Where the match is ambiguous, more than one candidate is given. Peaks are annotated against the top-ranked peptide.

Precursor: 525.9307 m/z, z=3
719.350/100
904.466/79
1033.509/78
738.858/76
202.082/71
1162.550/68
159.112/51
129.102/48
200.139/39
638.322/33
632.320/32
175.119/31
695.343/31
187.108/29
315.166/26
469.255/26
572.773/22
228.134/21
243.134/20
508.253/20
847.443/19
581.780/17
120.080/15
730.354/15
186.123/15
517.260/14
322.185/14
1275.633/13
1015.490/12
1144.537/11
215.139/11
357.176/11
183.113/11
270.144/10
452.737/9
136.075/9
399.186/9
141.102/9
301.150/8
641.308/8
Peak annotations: 175.12 -> y1, 322.19 -> y2, 469.26 -> y3, 632.32 -> y4, 719.35 -> y5, 847.44 -> y6, 904.47 -> y7, 452.74 -> y7^2, 1033.51 -> y8, 517.26 -> y8^2, 1162.55 -> y9, 581.78 -> y9^2, 1275.63 -> y10, 638.32 -> y10^2, 695.34 -> y11^2, 738.86 -> y12^2, 187.11 -> b2, 301.15 -> b3, 1015.49 -> y8-18, 508.25 -> y8-18^2, 1144.54 -> y9-18, 572.77 -> y9-18^2, 159.11 -> a2, 186.12 -> internal GK, 200.14 -> internal NL-28, 202.08 -> internal SN, 215.14 -> internal LE-28, 228.13 -> internal NL, 243.13 -> internal LE, 315.17 -> internal SNL, 357.18 -> internal NLE, 120.08 -> imm F, 136.08 -> imm Y
Interpretation: VSNLEEGKSYFFR
Confidence: 99%
Next best: n/a
PTMs: none
Elemental formula: C72H106N18O22
Mass error: -1.7 ppm
Matched intensity: 90%
Backbone bonds with an ion: 12 of 12
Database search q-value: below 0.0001

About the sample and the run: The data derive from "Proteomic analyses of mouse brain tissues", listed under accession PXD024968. The biological source of the sample is Mus musculus. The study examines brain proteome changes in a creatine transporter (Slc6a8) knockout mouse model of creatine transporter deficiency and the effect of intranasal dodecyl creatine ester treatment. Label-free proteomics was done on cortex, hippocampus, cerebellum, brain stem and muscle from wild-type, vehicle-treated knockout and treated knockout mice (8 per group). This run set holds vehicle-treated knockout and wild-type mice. Digestion was done with trypsin. Precursors were fragmented using HCD; instrument: Q Exactive HF.